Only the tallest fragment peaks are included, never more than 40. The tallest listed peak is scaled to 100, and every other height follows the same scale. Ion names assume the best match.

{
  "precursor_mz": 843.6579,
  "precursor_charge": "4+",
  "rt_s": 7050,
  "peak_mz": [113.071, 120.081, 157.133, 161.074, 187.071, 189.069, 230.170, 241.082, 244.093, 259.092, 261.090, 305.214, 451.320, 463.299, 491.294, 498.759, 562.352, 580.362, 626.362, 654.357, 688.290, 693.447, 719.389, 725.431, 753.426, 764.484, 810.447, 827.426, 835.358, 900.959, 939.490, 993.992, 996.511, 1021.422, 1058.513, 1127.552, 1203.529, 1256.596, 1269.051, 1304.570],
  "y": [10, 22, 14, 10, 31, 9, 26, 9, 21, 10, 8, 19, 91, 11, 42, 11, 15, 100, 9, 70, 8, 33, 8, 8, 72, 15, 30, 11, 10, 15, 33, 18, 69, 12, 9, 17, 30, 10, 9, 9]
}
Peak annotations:
451.320	y1 +K[TMTpro]
580.362	y2 +E
693.447	y3 +L
764.484	y4 +A
719.389	y10^2+
827.426	y12^2+ +SE
900.959	y13^2+ +F
993.992	y15^2+ +GE
1058.513	y16^2+ +E
491.294	b1 +[TMTpro]-W
654.357	b2 +Y
753.426	b3 +V
810.447	b4 +G
939.490	b5 +E
996.511	b6 +G
1127.552	b7 +M
1256.596	b8 +E
1203.529	b18^2+
1269.051	b19^2+ +M
1304.570	b20^2+ +A
562.352	y2-H2O
463.299	a1
626.362	a2
725.431	a3
161.074	GM-CO internal
187.071	GE internal
189.069	GM internal
241.082	EE-H2O internal
244.093	GEG internal
259.092	EE internal
261.090	ME internal
120.081	immonium F
305.214	cleaved tag
Call: [TMTpro]-WYVGEGMEEGEFSEAREDMAALEK[TMTpro] (prob. 0.99)
Calculated mass: 3370.5983 Da
Explained intensity: 91%
Backbone bonds with an ion: 18 of 23
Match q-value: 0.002
Cleavage: one end was not made by the enzyme

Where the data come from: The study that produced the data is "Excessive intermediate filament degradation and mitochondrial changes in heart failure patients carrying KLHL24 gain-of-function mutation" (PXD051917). Sample from Homo sapiens. Peptides were produced with trypsin as the protease. Note that the data were acquired on Orbitrap Exploris 480 with HCD fragmentation.